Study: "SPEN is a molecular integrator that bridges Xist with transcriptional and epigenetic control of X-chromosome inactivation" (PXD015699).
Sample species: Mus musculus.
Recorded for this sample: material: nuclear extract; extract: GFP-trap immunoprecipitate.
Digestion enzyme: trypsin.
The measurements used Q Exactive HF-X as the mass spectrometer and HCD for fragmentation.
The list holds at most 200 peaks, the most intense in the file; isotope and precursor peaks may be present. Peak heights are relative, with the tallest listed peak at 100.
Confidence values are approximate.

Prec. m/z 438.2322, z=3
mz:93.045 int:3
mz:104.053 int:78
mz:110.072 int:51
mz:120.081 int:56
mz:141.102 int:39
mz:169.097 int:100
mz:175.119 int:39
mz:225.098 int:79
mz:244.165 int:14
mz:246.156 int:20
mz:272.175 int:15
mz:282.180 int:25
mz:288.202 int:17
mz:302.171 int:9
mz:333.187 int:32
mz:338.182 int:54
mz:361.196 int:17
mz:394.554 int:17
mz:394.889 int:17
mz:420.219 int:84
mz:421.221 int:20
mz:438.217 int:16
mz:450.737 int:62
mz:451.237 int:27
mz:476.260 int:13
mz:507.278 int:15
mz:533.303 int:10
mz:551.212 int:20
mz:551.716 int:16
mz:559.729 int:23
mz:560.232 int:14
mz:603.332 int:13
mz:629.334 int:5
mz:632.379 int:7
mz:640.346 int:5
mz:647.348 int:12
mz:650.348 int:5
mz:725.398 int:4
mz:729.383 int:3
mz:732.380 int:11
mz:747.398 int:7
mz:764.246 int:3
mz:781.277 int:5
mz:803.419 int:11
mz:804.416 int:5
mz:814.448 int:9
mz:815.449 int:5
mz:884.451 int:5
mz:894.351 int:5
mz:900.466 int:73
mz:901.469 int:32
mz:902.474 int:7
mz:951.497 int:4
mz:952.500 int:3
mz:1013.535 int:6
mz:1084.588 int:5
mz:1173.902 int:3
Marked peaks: 175.119 = y1 | 361.196 = y2 | 603.332 = y4 | 302.171 = y4++ | 732.380 = y5 | 803.419 = y6 | 900.466 = y7 | 450.737 = y7++ | 507.278 = y8++ | 1084.588 = y9 | 394.554 = y10+++ | 282.180 = internal-PAL | 104.053 = imm M | 394.889 = y10+++ iso1 | 451.237 = y7++ iso1 | 804.416 = y6 iso1 | 901.469 = y7 iso1 | 902.474 = y7 iso2
Putative peptide: MPALPAENKWR
Probability correct: 0.99
Modified residues: none
Precursor error: -0.8 ppm
Backbone bonds with an ion: 9 of 10
From protein: Centrosomal protein of 41 kDa (Cep41, Q99NF3)